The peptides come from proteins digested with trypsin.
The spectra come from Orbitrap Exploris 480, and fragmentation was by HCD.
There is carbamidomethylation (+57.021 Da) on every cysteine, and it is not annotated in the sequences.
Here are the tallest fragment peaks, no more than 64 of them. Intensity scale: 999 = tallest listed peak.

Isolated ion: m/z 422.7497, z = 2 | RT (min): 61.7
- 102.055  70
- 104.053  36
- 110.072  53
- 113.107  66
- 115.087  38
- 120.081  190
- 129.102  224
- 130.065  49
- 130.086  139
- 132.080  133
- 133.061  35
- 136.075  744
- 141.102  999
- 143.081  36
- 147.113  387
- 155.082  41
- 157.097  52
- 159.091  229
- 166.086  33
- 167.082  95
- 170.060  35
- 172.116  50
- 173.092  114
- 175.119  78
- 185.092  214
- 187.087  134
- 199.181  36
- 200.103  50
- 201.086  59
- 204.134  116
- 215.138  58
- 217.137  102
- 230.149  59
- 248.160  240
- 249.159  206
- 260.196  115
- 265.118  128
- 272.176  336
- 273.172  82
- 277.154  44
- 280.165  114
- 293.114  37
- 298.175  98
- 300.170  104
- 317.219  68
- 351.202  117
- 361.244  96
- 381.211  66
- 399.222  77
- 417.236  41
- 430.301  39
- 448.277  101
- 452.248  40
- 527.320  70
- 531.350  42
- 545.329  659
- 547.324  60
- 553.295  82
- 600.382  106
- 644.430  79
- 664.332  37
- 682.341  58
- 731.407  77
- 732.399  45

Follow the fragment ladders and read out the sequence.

Precursor m/z 422.7497 at 2+ works out to 843.485 Da neutral mass.

y series, read from the C-terminus, beginning at water plus a proton (19.018):
y1 147.113: +128.095 = K
y2 248.160: +101.047 = T
y3 361.244: +113.084 = L/I
y4 448.277: +87.033 = S
y5 545.329: +97.052 = P
y6 731.407: +186.078 = W
Whole peptide (MH+) minus the last y ion: 113.09 = L/I

The matched peptide is IWPSITK, calculated mass 843.485 Da. The masses do not tell L from I, so that choice is not read from the ladders.

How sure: firm, 99%
Fragment ions: 147.113 y1, 248.160 y2, 361.244 y3, 448.277 y4, 545.329 y5, 731.407 y6, 300.170 b2, 129.102 y1-H2O, 130.086 y1-NH3, 230.149 y2-H2O, 527.320 y5-H2O, 272.176 a2, 280.165 int(PSI-H2O), 298.175 int(PSI), 399.222 int(PSIT), 159.091 Imm-W